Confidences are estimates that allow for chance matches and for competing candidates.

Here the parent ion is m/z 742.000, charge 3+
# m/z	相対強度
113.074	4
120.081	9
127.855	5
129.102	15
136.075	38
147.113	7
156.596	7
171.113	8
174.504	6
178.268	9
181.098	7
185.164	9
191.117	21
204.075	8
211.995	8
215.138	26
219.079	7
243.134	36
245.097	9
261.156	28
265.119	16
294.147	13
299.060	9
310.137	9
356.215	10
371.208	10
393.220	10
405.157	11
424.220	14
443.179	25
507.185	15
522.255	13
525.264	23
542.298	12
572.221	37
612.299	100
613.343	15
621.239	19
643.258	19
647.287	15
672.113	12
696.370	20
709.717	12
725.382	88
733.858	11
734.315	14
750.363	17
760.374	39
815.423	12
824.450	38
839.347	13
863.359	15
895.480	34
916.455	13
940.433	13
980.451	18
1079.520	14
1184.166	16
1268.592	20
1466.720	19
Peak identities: 147.113 [y1 +K], 294.147 [y2 +M[Oxidation]], 393.220 [y3 +V], 522.255 [y4 +E], 750.363 [y6 +DI], 980.451 [y8 +TE], 839.347 [b7], 129.102 [y1-H2O], 916.455 [y8-CH4SO], 1079.520 [y9-CH4SO], 191.117 [a2], 120.081 [immonium F], 136.075 [immonium Y]
Proposed peptide: AFPM[Oxidation]FDNIEYTEDIEVM[Oxidation]K, probability 90%
Molecular formula: C99H146N20O34S2 | Calculated mass: 2222.9752 Da | Explained intensity: 18% | Backbone bonds with an ion: 7 of 17 | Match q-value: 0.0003 | Protein: Probable malate:quinone oxidoreductase 2 (mqo2, P65424) | Organism: Staphylococcus aureus
Probable co-eluting peptide: LELWAM[Oxidation]PTEDEAVISTYNK/3 at m/z 742.69, with 243.134 [b2], 261.156 [y2], 356.215 [b3], 424.220 [y3], 525.264 [y4], 542.298 [b4], 612.299 [y5], 725.382 [y6], 824.450 [y7], 895.480 [y8], 1268.592 [y11]

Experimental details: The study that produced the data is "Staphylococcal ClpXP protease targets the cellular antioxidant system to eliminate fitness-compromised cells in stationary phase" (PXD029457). Sampled organism(s): Staphylococcus aureus. Enzyme: trypsin. Instrument of acquisition: Orbitrap Fusion Lumos.